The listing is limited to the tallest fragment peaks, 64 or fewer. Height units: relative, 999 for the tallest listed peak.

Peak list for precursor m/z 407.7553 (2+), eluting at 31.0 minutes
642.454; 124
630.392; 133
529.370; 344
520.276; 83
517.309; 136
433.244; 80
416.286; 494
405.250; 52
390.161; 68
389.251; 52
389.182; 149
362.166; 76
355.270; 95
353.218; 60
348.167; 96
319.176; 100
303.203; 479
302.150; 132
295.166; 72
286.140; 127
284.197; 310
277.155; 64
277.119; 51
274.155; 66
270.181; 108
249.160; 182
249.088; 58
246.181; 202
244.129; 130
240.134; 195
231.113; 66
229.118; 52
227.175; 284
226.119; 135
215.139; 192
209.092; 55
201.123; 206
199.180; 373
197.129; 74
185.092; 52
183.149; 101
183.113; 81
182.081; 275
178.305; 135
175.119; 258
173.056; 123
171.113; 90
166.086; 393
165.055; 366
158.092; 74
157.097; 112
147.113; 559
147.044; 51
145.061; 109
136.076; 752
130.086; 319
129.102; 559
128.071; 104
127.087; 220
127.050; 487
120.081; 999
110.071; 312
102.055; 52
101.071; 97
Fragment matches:
  147.11 y1+ +K
  246.18 y2+ +V
  303.20 y3+ +G
  416.29 y4+ +L
  529.37 y5+ +L
  642.45 y6+ +L
  173.06 b2+ +GD
  286.14 b3+ +L
  129.10 y1-H2O+
  130.09 y1-NH3+
  145.06 a2+
  270.18 int LGV
  284.20 int LLG
Assignment: GDLLLGVK
Estimated probability: 0.99
Mods: none
Chemical formula: C37H67N9O11
Intensity explained: 31%
Organism: Scylla paramamosain
Measured neutral mass: 813.496 Da

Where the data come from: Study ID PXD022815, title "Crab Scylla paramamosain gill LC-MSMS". Species of origin: Scylla paramamosain. Digestion: trypsin. Instrument and fragmentation method: Orbitrap Fusion Lumos, HCD.